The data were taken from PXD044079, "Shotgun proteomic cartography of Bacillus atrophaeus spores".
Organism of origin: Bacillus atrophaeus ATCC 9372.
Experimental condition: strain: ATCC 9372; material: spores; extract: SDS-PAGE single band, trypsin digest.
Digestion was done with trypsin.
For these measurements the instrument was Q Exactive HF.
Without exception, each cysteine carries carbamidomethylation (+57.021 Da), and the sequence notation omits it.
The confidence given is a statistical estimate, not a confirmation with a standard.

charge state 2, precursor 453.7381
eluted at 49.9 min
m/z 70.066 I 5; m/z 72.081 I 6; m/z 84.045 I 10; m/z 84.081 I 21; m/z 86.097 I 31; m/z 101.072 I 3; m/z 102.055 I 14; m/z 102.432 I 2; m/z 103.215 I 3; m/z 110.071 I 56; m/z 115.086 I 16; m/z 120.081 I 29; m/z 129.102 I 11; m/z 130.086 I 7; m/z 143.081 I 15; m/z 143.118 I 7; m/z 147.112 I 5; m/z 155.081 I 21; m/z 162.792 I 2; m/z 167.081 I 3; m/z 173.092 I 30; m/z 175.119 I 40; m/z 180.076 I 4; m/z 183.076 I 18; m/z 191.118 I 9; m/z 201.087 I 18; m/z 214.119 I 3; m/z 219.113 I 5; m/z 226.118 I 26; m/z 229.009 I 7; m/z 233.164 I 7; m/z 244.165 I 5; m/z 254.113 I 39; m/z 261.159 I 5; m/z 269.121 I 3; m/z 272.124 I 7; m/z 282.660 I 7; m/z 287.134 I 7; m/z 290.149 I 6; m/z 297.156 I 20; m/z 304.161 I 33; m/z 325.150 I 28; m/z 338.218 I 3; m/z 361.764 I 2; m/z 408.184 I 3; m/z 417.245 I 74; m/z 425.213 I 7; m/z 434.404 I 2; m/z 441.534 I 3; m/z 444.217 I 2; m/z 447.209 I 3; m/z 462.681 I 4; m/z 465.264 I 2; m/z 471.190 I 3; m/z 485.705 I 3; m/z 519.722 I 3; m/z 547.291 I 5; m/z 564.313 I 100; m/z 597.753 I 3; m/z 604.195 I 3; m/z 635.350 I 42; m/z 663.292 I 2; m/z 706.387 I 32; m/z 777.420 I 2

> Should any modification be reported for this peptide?
None to report.

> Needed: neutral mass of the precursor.
The calculation (m/z − 1.00728) × 2 returns 905.462 Da.

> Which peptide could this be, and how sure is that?
EAAAFIER
Probability: 99%

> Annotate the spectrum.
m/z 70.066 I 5 [unassigned]; m/z 72.081 I 6 [unassigned]; m/z 84.045 I 10 [imm(E-H2O)]; m/z 84.081 I 21 [unassigned]; m/z 86.097 I 31 [imm(L/I)]; m/z 101.072 I 3 [unassigned]; m/z 102.055 I 14 [a1]; m/z 102.432 I 2 [unassigned]; m/z 103.215 I 3 [unassigned]; m/z 110.071 I 56 [unassigned]; m/z 115.086 I 16 [int(AA-CO)]; m/z 120.081 I 29 [imm(F)]; m/z 129.102 I 11 [unassigned]; m/z 130.086 I 7 [unassigned]; m/z 143.081 I 15 [int(AA)]; m/z 143.118 I 7 [unassigned]; m/z 147.112 I 5 [unassigned]; m/z 155.081 I 21 [unassigned]; m/z 162.792 I 2 [unassigned]; m/z 167.081 I 3 [unassigned]; m/z 173.092 I 30 [a2]; m/z 175.119 I 40 [y1]; m/z 180.076 I 4 [unassigned]; m/z 183.076 I 18 [b2-H2O]; m/z 191.118 I 9 [int(AF-CO)]; m/z 201.087 I 18 [b2]; m/z 214.119 I 3 [int(AAA)]; m/z 219.113 I 5 [int(AF)]; m/z 226.118 I 26 [unassigned]; m/z 229.009 I 7 [unassigned]; m/z 233.164 I 7 [int(FI-CO)]; m/z 244.165 I 5 [unassigned]; m/z 254.113 I 39 [b3-H2O]; m/z 261.159 I 5 [int(FI)]; m/z 269.121 I 3 [unassigned]; m/z 272.124 I 7 [b3]; m/z 282.660 I 7 [y4++]; m/z 287.134 I 7 [y2-NH3]; m/z 290.149 I 6 [int(AAF)]; m/z 297.156 I 20 [unassigned]; m/z 304.161 I 33 [y2]; m/z 325.150 I 28 [b4-H2O]; m/z 338.218 I 3 [unassigned]; m/z 361.764 I 2 [unassigned]; m/z 408.184 I 3 [unassigned]; m/z 417.245 I 74 [y3]; m/z 425.213 I 7 [unassigned]; m/z 434.404 I 2 [unassigned]; m/z 441.534 I 3 [unassigned]; m/z 444.217 I 2 [unassigned]; m/z 447.209 I 3 [unassigned]; m/z 462.681 I 4 [unassigned]; m/z 465.264 I 2 [unassigned]; m/z 471.190 I 3 [unassigned]; m/z 485.705 I 3 [unassigned]; m/z 519.722 I 3 [unassigned]; m/z 547.291 I 5 [y4-NH3]; m/z 564.313 I 100 [y4]; m/z 597.753 I 3 [unassigned]; m/z 604.195 I 3 [unassigned]; m/z 635.350 I 42 [y5]; m/z 663.292 I 2 [unassigned]; m/z 706.387 I 32 [y6]; m/z 777.420 I 2 [y7]

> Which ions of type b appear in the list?
b2 and b3.

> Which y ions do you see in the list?
y1, y2, y3, y4, y5, y6 and y7.

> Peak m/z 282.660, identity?
Ion y4++ is the peak at m/z 282.660: the last 4 residues (FIER), charge 2+.

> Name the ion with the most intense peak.
m/z 564.313: y4, the last 4 residues (FIER), charge 1+.